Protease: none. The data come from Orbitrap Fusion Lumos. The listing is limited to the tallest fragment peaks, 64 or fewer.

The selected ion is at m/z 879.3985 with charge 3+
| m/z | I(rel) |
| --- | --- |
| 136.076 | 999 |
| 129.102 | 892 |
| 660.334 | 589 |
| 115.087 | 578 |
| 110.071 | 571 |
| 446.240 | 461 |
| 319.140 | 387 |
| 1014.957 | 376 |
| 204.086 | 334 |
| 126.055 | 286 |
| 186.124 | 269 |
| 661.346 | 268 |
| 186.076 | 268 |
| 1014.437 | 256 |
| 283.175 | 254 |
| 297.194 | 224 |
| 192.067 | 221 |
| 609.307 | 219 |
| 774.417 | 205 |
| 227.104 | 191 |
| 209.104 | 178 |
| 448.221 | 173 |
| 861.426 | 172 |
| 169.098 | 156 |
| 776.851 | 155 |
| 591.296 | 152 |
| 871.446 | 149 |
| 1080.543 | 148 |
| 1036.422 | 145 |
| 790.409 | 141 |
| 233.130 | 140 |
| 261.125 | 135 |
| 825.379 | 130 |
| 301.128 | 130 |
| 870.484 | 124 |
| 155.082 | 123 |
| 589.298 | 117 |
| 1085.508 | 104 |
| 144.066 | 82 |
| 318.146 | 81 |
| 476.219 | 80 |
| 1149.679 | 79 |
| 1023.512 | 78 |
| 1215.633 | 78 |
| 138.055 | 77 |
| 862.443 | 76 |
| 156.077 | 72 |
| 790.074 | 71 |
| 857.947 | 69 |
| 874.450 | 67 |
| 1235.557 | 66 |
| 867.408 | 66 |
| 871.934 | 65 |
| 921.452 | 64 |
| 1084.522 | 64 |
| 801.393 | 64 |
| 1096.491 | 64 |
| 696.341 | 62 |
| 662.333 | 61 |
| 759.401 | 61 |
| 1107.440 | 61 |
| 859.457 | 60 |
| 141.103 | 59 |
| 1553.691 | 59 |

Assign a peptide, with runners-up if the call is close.
YPGKYPGTGYPGYKAGYYNGYHY, 0.99

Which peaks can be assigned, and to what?
m/z 110.071: imm. H
m/z 136.076: imm. Y
m/z 233.130: a2
m/z 261.125: b2
m/z 301.128: y2-H2O
m/z 318.146: b3
m/z 319.140: y2
m/z 446.240: b4
m/z 476.219: internal PGTGY
m/z 609.307: b5
m/z 776.851: y13²⁺
m/z 921.452: b9
m/z 1036.422: y8
m/z 1084.522: b10
m/z 1235.557: y10

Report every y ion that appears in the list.
y2, y8, y10 and y13.

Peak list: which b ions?
b2, b3, b4, b5, b9 and b10.

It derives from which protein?
Prisilkin-39-like (LOC103518540, A0A1S3DIT0), residues 145 to 167.